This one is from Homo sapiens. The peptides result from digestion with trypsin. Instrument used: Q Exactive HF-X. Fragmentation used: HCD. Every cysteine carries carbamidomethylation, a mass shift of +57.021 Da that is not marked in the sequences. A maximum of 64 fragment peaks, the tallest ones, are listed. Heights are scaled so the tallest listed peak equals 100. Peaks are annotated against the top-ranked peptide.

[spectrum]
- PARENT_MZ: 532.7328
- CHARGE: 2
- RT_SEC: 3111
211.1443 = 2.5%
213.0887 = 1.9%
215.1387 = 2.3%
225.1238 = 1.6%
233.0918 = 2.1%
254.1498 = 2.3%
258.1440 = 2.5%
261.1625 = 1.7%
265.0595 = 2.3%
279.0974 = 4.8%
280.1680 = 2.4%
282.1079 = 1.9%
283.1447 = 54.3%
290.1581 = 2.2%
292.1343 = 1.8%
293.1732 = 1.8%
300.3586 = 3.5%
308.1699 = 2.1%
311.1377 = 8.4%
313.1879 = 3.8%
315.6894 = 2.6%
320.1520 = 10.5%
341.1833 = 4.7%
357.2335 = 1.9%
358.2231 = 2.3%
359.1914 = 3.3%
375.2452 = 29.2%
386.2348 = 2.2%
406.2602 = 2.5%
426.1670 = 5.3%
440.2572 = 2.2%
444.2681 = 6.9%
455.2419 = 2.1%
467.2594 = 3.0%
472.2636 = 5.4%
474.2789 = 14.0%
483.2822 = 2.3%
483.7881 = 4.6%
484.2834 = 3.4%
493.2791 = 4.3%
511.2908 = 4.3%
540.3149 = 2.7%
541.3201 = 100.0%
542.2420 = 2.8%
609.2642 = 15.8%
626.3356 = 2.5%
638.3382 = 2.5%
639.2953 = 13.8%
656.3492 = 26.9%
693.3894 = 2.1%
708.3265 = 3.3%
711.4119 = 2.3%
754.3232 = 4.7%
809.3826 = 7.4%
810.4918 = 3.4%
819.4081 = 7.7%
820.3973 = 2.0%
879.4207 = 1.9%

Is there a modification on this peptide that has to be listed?
Yes. Reportable: phosphorylation on S5 and a heavy SILAC label on R8.

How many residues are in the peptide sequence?
Length: 8 residues.

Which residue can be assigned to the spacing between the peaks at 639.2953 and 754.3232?
The spacing of 115.0279 matches aspartate (D), whose residue mass is 115.0269.

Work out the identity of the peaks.
ion	m/z
int DP	213.0887
y2-NH3	261.1625
int PS(+79.97)	265.0595
int YD	279.0974
a2	283.1447
b2	311.1377
y5++	320.1520
y3-H2O	357.2335
y3	375.2452
b3	426.1670
y4-H3PO4	444.2681
y5-H3PO4	541.3201
y4	542.2420
y5	639.2953
y6-H3PO4	656.3492
y6	754.3232
y7-H3PO4	819.4081

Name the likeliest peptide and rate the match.
FYDPS(+79.97)PPR(+6.02) (very high)

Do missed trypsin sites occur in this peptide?
No site was missed.

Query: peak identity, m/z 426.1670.
The peak at m/z 426.1670 comes from b3, that is, the first 3 residues (FYD), charge 1+.

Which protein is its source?
Girdin (CCDC88A, Q3V6T2), residues 1383 to 1390.

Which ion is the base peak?
The signal at m/z 541.3201 corresponds to y5-H3PO4, namely the last 5 residues (PSPPR), charge 1+ after loss of phosphoric acid.